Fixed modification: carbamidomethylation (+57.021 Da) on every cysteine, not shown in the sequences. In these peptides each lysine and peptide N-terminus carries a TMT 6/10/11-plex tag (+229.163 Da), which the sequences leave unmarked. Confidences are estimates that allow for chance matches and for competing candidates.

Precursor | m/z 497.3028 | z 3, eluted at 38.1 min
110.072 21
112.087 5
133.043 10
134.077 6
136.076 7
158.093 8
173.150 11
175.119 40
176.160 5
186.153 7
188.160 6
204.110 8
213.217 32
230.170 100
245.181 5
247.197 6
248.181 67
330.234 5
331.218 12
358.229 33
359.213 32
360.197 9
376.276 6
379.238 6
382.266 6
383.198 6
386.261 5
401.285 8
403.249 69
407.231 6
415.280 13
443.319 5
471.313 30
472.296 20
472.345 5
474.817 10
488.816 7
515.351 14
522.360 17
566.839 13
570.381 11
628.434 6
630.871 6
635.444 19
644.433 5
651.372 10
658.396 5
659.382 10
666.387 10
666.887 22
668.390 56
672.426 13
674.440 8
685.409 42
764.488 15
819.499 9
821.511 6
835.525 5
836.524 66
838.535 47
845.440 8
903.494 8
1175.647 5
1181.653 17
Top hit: QLVDCLKR
P(correct): 0.99
Other candidates: none found
Elemental formula: C59[13C]8H118N16[15N]2O17S; Share of listed intensity explained: 38%; Bonds covered: 6 of 7; Precursor neutral mass: 1488.887 Da
Assigned peaks:
m/z 230.170: intact tag
m/z 403.249: y4^2
m/z 685.409: b4
m/z 175.119: y1
m/z 358.229: b1
m/z 471.313: b2
m/z 515.351: y2-NH3
m/z 566.839: y7^2
m/z 570.381: b3
m/z 133.043: imm. C(cam)
m/z 903.494: y5-NH3
m/z 158.093: y1-NH3
m/z 845.440: b5
m/z 628.434: y3-NH3
m/z 112.087: imm. R-NH3
m/z 330.234: a1
m/z 658.396: b7^2
m/z 443.319: a2

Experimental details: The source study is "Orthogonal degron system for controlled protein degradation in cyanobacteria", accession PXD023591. Source species: Synechococcus elongatus PCC 7942 = FACHB-805. Experimental condition: strain: PCC 7942; method: TMT labelling, nanoLC-MS/MS Q Exactive HF-X, HCD DDA; mixed conditions: uninduced, 2 h induced, 4 h induced degron system (3 replicates each). The peptides come from proteins digested with trypsin.